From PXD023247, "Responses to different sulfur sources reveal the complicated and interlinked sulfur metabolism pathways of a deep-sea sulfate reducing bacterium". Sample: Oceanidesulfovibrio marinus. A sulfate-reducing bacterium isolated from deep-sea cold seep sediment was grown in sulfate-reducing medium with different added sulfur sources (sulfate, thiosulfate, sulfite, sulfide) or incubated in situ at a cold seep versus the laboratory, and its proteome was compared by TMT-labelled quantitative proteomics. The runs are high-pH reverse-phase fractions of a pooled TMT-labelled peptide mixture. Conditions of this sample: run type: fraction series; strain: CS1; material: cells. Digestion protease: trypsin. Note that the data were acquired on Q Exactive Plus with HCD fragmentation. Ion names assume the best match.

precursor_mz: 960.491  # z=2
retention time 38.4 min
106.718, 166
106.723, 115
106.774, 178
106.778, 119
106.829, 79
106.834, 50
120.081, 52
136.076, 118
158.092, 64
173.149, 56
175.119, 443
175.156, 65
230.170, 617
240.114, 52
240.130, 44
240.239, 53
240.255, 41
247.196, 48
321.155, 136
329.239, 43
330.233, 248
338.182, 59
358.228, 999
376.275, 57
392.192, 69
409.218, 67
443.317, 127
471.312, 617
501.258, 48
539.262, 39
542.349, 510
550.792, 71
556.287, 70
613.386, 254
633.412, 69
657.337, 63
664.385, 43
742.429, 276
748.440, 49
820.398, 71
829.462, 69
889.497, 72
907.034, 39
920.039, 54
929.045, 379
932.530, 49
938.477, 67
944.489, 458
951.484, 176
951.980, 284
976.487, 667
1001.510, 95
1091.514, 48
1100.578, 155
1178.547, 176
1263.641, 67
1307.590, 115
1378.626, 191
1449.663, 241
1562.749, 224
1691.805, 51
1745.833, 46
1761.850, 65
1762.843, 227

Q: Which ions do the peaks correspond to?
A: y1 +R (175.119) | y2 +Y (338.182) | y3 +A (409.218) | y4 +F (556.287) | y5 +T (657.337) | y6 +Y (820.398) | y8 +GV (976.487) | y9 +D (1091.514) | y10 +S (1178.547) | y11 +E (1307.590) | y12 +A (1378.626) | y13 +A (1449.663) | y14 +L (1562.749) | b1 +(tmt)-Q (358.228) | b2 +L (471.312) | b3 +A (542.349) | b4 +A (613.386) | b5 +E (742.429) | b6 +S (829.462) | b7 +D (944.489) | b8 +G (1001.510) | b9 +V (1100.578) | b10 +Y (1263.641) | y1-NH3 (158.092) | y2-NH3 (321.155) | y3-NH3 (392.192) | y4-NH3 (539.262) | a1 (330.233) | a2 (443.317) | p-H2O^2 (951.484) | p-NH3^2 (951.980) | imm(F) (120.081) | imm(Y) (136.076) | cleaved tag (230.170)

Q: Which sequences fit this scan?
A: (tmt)-QLAAESDGVYTFAYR
Est. probability: 0.99